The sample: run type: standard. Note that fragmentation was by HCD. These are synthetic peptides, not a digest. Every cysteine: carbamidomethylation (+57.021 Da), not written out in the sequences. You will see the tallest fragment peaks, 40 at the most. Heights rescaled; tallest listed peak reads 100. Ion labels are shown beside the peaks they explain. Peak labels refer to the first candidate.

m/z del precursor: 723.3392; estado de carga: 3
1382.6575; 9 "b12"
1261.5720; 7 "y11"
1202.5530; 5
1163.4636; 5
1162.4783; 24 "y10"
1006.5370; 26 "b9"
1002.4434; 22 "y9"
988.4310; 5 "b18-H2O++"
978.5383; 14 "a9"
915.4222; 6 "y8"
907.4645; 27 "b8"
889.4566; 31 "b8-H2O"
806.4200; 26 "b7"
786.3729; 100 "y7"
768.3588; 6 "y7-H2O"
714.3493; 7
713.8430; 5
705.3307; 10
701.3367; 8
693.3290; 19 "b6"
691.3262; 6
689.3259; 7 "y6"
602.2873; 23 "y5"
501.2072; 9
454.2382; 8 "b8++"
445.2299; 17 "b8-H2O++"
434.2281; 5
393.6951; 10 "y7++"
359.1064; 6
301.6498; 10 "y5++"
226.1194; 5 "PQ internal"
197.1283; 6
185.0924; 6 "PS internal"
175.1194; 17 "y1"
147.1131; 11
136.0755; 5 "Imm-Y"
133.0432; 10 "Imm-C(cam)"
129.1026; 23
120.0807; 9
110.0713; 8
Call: RYQSSALTVCSEPSPQSDR
Estimated confidence: high, 99%
Runners-up: none close
Formula: C88H142N28O34S | Calculated monoisotopic mass: 2166.9964 Da | Measured neutral mass: 2166.996 Da